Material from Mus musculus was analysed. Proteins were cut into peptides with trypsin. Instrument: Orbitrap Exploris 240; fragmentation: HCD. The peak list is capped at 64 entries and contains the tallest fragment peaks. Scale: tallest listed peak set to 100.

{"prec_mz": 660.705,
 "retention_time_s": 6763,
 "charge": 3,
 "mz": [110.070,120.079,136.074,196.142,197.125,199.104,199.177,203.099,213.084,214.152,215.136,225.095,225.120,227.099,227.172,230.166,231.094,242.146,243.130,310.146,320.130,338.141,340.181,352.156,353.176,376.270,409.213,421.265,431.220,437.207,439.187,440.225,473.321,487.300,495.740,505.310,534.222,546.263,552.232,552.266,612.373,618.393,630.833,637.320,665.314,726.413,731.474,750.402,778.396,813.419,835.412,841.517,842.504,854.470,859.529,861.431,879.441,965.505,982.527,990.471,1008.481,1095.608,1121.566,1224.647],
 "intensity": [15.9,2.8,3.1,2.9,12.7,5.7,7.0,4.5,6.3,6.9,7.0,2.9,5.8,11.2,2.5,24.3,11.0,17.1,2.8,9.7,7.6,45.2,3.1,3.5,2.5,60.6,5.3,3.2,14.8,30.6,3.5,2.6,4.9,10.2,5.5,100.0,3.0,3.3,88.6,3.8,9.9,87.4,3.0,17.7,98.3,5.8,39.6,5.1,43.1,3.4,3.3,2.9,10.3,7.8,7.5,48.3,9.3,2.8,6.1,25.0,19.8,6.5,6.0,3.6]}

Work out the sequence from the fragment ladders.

Neutral mass 1979.093 Da (precursor m/z 660.705, 3+).

y series, read from the C-terminus, beginning at water plus a proton (19.018):
y1 376.270: +357.252 = K(+229.16)
y2 505.310: +129.040 = E
y3 618.393: +113.083 = L/I
y4 731.474: +113.081 = L/I
y5 859.529: +128.055 = Q
Subtract the last y ion from the whole peptide (MH+): 1120.57 = a gap that this step does not resolve

b ladder, read from the N-terminal end, beginning with a proton (1.007):
b? 338.141: +337.134 = a gap that this step does not resolve
b? 437.207: +99.066 = V
b? 552.232: +115.025 = D
b? 665.314: +113.082 = L/I
b? 778.396: +113.082 = L/I
b? 879.441: +101.045 = T
b? 1008.481: +129.040 = E
b? 1121.566: +113.085 = L/I

These steps get as far as <337.134>VDLLTELQLLEK[+229.1629], leaving the gaps open. L = Leu or Ile.

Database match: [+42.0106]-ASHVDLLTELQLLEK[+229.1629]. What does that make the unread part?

[+42.0106]-ASH weighs 337.139, for the gap of 337.134.
Calculated mass 1979.114 Da; observed 1979.093 Da.

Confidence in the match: confident, 99%
Peak identities: 110.070 = immonium H; 197.125 = int. LT-H2O; 199.177 = int. LL-CO; 203.099 = int. TE-CO; 213.084 = int. TE-H2O; 214.152 = int. LQ-CO; 215.136 = int. LT; 225.095 = int. SH; 225.120 = int. EL-H2O; 227.172 = int. LL; 230.166 = whole tag; 231.094 = int. TE; 242.146 = int. LQ; 243.130 = int. EL; 310.146 = a3; 320.130 = b3-H2O; 338.141 = b3; 352.156 = int. HVD; 376.270 = y1; 409.213 = a4; 421.265 = y5-H2O 2+; 431.220 = b8-H2O 2+; 437.207 = b4; 439.187 = int. SHVD; 440.225 = b8 2+; 487.300 = y2-H2O; 495.740 = b9-H2O 2+; 505.310 = y2; 534.222 = b5-H2O; 552.232 = b5; 618.393 = y3; 637.320 = a6; 665.314 = b6; 731.474 = y4; 750.402 = a7; 778.396 = b7; 841.517 = y5-H2O; 842.504 = y5-NH3; 859.529 = y5; 861.431 = b8-H2O; 879.441 = b8; 990.471 = b9-H2O; 1008.481 = b9; 1121.566 = b10